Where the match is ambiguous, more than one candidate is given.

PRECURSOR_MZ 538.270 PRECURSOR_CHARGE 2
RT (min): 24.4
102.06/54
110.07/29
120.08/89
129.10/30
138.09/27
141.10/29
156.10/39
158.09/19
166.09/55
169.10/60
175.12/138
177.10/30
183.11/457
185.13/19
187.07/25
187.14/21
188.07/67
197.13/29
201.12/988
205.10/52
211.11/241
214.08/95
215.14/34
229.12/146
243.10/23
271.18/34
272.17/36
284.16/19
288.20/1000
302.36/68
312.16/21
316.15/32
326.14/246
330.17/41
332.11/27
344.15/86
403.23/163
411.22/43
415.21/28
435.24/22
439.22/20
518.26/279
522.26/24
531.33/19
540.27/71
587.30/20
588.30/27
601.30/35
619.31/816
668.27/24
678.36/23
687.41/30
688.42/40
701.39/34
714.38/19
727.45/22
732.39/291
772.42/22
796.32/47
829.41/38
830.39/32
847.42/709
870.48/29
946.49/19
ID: EVDLTDDIR
Certainty: very strong, 99%
Modified residues: none
Molecular formula: C44H74N12O19
Monoisotopic mass: 1074.5193 Da
Bonds covered: 8 of 8
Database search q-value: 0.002
Neutral mass: 1074.525 Da
What each peak is: 102.06 a1+, 158.09 y1-NH3+, 175.12 y1+, 187.14 int LT-CO, 197.13 int LT-H2O, 201.12 a2+, 211.11 b2-H2O+, 215.14 int LT, 229.12 b2+, 271.18 y2-NH3+, 288.20 y2+, 312.16 int DLT-H2O, 316.15 a3+, 326.14 b3-H2O+, 330.17 int DLT, 332.11 int TDD, 344.15 b3+, 403.23 y3+, 415.21 y7-H2O++, 439.22 b4-H2O+, 518.26 y4+, 540.27 b5-H2O+, 601.30 y5-H2O+, 619.31 y5+, 714.38 y6-H2O+, 732.39 y6+, 829.41 y7-H2O+, 830.39 y7-NH3+, 847.42 y7+, 946.49 y8+

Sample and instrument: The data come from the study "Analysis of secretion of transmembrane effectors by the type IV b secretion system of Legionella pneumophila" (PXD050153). This sample is of Legionella pneumophila origin. Proteins were cut into peptides with trypsin. The fragmentation method was HCD, and the measurements were made on Q Exactive.